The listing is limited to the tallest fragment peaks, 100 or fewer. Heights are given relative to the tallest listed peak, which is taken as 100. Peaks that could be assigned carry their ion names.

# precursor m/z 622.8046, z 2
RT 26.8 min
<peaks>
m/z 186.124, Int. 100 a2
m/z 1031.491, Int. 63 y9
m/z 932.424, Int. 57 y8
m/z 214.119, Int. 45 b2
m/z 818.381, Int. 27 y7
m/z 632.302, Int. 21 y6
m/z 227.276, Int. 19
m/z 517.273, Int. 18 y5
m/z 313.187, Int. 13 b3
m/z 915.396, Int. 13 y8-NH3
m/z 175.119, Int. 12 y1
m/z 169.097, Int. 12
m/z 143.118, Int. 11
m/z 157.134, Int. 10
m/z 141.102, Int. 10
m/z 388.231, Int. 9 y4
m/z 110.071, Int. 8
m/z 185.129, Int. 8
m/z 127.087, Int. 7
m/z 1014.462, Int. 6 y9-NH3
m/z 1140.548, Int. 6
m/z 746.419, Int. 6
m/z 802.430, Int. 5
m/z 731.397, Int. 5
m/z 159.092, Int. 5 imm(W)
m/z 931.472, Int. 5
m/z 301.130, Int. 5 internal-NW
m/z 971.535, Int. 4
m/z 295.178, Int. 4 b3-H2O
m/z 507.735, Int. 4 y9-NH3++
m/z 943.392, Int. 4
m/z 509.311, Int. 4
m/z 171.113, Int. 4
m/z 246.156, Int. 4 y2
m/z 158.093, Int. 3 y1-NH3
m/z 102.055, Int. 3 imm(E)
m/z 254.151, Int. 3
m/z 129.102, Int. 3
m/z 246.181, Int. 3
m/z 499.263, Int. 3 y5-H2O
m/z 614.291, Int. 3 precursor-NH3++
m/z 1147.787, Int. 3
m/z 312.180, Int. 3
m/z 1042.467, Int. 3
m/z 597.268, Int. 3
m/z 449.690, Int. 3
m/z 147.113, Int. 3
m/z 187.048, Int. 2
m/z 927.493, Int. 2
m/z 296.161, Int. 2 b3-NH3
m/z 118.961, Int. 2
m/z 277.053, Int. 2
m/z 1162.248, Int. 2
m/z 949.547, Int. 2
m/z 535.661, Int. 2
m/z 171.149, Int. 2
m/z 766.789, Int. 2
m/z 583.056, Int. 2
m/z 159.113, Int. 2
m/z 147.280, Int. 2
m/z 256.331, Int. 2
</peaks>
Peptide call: NVVNWDEAAAR [99%]
Mods: none | Chemical formula: C53H81N17O18 | Calculated monoisotopic mass: 1243.5945 Da | Backbone bonds with an ion: 8 of 10 | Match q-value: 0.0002 | Measured neutral mass: 1243.595 Da | Residues whose order the peaks leave open: N1-V2

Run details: Digestion enzyme: trypsin. Fragmentation type: HCD.